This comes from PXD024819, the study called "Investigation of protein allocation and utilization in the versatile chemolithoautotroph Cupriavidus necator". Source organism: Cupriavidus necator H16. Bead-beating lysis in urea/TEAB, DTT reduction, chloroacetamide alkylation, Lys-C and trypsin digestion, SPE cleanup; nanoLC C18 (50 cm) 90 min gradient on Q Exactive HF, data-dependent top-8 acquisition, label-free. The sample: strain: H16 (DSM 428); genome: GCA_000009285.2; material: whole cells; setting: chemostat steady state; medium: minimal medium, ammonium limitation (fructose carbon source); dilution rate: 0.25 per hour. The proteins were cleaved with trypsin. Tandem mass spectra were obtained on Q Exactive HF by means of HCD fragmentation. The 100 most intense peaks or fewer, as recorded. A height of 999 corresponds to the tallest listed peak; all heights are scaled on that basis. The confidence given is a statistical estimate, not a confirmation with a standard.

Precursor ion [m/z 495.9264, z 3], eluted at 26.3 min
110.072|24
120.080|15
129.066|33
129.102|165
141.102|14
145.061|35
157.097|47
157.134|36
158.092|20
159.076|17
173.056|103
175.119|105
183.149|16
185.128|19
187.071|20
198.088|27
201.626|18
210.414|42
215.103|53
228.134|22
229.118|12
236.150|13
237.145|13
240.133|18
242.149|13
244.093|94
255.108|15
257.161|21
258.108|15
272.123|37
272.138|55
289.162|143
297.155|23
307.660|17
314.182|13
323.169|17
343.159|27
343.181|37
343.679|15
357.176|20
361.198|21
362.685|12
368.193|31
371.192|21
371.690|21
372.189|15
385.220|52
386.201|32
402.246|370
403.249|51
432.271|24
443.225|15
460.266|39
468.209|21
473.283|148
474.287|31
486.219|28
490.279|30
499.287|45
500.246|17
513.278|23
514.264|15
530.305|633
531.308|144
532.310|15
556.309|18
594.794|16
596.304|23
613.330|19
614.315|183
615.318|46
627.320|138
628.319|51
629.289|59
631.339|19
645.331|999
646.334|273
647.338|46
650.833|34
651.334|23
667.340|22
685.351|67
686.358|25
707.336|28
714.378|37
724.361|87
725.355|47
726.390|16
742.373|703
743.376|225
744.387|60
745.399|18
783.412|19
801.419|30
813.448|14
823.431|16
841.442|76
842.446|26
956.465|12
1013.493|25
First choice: KQEIDAGVDGALNR [99%]
Formula: C61H104N20O23 | Monoisotopic mass: 1484.7583 Da | Mass error: -0.6 ppm | Explained intensity: 85% | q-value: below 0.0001 | Source protein: Ysc84 actin-binding domain-containing protein (H16_A0495, Q0KEC6) | Protein positions: 40-53 | Organism: Cupriavidus necator | Order not shown by the fragments: K1-Q2
Peaks accounted for: y6 at 645.331, b7 at 742.373, y5 at 530.305, y3 at 402.246, b7 13C at 743.376, b5 at 614.315, internal GV-CO at 129.102, y4 at 473.283, y5 13C at 531.308, y2 at 289.162, y6-H2O at 627.320, y1 at 175.119, internal DG at 173.056, internal DAG at 244.093, b7-H2O at 724.361, b8 at 841.442, b6 at 685.351, y2-NH3 at 272.138, internal VD at 215.103, y3-NH3 at 385.220, y6-H2O 13C at 628.319, y3 13C at 403.249, internal GV at 157.097, b5 13C at 615.318, b4 at 499.287, b6++ at 343.181, internal GVD at 272.123, a7 at 714.378, internal AL-CO at 157.134, internal DG-CO at 145.061, internal AG at 129.066, b3 at 386.201, b3-H2O at 368.193, y4 13C at 474.287, y8 at 801.419, internal QEID at 486.219, internal DAGV at 343.159, b8 13C at 842.446, b6 13C at 686.358, b10 at 1013.493, b5-H2O at 596.304, y5-NH3 at 513.278, b6-H2O at 667.340, internal LN at 228.134, b7++ at 371.690, b2 at 257.161, internal QEI at 371.192, y1-NH3 at 158.092, internal DA at 187.071, internal IDAG at 357.176, internal AL at 185.128, y8-H2O at 783.412, b2-NH3 at 240.133, y3++ at 201.626, internal DA-CO at 159.076, y6++ at 323.169, b5++ at 307.660, b8-H2O at 823.431, y7-H2O at 726.390, internal QE at 258.108, b2-H2O++ at 120.080, b7++ 13C at 372.189, y5 13C2 at 532.310, b6++ 13C at 343.679, a8 at 813.448, y4++ at 237.145, internal GAL at 242.149, b7-H2O++ at 362.685, internal ID at 229.118, b9 at 956.465
Likely co-fragmented peptide: RFGVEGGTGTGGQHM[Oxidation]PFAR, 4+, precursor 495.24. Ions: b3 at 361.198, b4 at 460.266, y4 at 490.279, b6 at 646.334